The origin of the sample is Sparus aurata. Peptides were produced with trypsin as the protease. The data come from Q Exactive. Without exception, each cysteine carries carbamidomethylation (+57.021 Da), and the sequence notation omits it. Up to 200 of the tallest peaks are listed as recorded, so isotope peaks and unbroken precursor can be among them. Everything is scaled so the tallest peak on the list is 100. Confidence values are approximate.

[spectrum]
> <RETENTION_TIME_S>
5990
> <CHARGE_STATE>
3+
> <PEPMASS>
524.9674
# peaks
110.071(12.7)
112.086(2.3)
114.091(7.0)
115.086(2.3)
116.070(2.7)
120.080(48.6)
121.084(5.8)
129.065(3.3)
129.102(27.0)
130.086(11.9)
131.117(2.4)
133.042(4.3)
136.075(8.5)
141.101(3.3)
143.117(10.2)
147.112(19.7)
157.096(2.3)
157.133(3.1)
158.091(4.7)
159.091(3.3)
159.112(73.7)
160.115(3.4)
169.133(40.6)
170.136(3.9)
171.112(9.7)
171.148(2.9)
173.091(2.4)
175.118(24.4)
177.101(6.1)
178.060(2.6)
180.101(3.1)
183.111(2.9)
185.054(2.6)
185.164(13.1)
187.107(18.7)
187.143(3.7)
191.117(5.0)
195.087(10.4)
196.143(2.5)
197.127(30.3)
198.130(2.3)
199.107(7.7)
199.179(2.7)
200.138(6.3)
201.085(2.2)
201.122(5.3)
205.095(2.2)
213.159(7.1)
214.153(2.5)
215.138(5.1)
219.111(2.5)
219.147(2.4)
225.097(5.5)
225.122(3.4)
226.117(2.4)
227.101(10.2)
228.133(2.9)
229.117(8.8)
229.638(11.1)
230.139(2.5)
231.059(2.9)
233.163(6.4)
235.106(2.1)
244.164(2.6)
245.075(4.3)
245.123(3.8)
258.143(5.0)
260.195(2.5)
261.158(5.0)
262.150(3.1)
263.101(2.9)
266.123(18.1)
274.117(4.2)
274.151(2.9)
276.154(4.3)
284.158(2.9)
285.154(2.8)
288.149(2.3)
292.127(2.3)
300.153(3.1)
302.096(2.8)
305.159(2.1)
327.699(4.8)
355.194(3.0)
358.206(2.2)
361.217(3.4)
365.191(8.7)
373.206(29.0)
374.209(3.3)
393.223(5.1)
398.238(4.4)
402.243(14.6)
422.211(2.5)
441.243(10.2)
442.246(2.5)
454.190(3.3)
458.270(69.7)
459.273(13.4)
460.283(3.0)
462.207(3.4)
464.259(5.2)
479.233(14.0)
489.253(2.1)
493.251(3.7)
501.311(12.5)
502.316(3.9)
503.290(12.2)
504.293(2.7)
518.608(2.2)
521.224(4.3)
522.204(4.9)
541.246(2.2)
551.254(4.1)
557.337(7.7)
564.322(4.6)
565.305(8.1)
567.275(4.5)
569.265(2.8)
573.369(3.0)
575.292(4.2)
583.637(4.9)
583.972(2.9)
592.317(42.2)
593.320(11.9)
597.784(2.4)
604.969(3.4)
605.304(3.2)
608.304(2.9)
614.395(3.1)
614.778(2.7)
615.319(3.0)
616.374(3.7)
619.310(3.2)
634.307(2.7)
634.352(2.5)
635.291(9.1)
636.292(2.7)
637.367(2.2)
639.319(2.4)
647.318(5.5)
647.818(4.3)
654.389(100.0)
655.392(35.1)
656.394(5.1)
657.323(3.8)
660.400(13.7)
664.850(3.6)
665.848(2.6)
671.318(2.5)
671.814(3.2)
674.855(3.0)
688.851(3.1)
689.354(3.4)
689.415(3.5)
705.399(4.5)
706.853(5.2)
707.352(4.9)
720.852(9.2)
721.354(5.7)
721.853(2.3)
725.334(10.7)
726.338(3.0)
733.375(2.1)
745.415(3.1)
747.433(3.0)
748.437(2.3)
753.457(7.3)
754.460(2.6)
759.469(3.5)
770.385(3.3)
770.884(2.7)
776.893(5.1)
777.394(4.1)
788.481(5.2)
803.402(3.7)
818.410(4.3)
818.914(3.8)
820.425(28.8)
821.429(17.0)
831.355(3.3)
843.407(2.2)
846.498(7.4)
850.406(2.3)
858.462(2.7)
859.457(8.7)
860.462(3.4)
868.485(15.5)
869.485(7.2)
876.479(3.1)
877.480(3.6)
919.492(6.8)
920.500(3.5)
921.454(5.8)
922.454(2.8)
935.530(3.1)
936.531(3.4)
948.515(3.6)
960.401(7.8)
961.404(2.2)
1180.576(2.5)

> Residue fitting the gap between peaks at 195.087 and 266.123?
Peak-to-peak difference 71.036; matches alanine (A), residue mass 71.037.

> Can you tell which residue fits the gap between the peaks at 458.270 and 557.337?
The spacing of 99.067 matches valine (V), whose residue mass is 99.068.

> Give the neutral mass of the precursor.
Taking the proton mass 1.00728 off the m/z and then multiplying by 3 gives 1571.880 Da.

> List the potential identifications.
GHAVNLLDVPVPVSR (99%)

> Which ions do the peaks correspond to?
mz,ion
110.071,immonium H
112.086,immonium R-NH3
158.091,y1-NH3
175.118,y1
195.087,b2
229.638,y4 2+
230.139,y4 2+ 13C
245.123,y2-NH3
262.150,y2
266.123,b3
284.158,internal-PVS
285.154,internal-AVN
288.149,b6-NH3 2+
327.699,y6 2+
361.217,y3
365.191,b4
398.238,internal-AVNL
422.211,internal-HAVN
441.243,y4-NH3
442.246,y4-NH3 13C
458.270,y4
459.273,y4 13C
462.207,b5-NH3
479.233,b5
557.337,y5
564.322,a6
575.292,b6-NH3
592.317,b6
593.320,b6 13C
637.367,y6-NH3
654.389,y6
655.392,y6 13C
656.394,y6 13C2
705.399,b7
753.457,y7
754.460,y7 13C
803.402,b8-NH3
820.425,b8
821.429,b8 13C
868.485,y8
869.485,y8 13C
919.492,b9
920.500,b9 13C
Probably mixed in: QWSHLPVCTAAFR, 3+, precursor 524.93. Ions: y3 393.223, y4 464.259, y5 565.305, y6 725.334, y8 921.454